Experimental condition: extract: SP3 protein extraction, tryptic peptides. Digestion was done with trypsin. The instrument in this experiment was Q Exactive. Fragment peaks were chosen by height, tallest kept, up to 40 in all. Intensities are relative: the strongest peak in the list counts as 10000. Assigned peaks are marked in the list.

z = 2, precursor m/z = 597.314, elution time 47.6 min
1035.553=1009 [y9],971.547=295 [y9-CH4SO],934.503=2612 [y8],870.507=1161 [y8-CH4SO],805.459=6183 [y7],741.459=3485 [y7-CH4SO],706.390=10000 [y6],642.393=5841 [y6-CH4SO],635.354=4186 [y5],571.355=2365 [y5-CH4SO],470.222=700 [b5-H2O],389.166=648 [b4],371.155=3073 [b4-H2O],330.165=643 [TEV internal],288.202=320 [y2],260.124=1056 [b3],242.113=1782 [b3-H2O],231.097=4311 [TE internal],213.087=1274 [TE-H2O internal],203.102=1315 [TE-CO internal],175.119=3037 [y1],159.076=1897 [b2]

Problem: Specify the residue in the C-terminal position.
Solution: R, that is, arginine.

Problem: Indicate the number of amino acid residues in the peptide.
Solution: Peptide length = 11 residues.

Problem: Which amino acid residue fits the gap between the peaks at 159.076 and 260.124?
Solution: Taking the difference yields 101.048, in agreement with threonine (T), residue mass 101.048.

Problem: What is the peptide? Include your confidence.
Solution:
#1 SATEVASM(+15.99)LLR - 0.99

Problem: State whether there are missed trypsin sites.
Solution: None.

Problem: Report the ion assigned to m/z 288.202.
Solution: m/z 288.202 is labelled y2, which refers to the last 2 residues (LR), charge 1+.